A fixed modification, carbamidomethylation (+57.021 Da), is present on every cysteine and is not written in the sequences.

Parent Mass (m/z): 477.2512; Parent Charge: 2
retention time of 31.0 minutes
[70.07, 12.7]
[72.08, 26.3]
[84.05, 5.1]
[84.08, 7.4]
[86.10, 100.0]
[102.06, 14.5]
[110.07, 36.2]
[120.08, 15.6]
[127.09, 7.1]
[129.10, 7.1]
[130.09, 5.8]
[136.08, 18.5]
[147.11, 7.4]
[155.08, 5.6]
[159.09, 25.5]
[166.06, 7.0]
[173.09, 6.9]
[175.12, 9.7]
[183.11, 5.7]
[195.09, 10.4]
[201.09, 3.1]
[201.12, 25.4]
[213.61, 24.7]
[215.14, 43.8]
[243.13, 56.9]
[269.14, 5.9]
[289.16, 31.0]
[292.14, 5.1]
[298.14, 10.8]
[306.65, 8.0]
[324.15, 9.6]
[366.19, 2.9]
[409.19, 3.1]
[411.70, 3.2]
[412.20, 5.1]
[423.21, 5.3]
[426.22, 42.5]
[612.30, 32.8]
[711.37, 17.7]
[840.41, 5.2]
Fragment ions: {"175.12": "y1 +R", "289.16": "y3 +GG", "426.22": "y4 +H", "213.61": "y4++", "612.30": "y5 +W", "306.65": "y5++", "711.37": "y6 +V", "840.41": "y7 +E", "243.13": "b2 +LE", "409.19": "y4-NH3", "298.14": "y5-NH3++", "411.70": "y7-H2O++", "215.14": "a2", "195.09": "int HG", "324.15": "int WH", "423.21": "int VWH", "72.08": "V immonium", "84.05": "E-H2O immonium", "86.10": "L/I immonium", "102.06": "E immonium", "110.07": "H immonium", "159.09": "W immonium"}
Leading candidate: LEVWHGGR, confident
Chemical formula: C43H64N14O11; Error: -0.1 ppm; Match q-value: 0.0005; Taxon: Homo sapiens

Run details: Source organism: Homo sapiens. Experimental condition: material: skin, forearm (sun-exposed); extract: cellular fraction (NaCl/CHAPS). Protein cleavage by trypsin. Instrument of acquisition: LTQ Orbitrap Velos.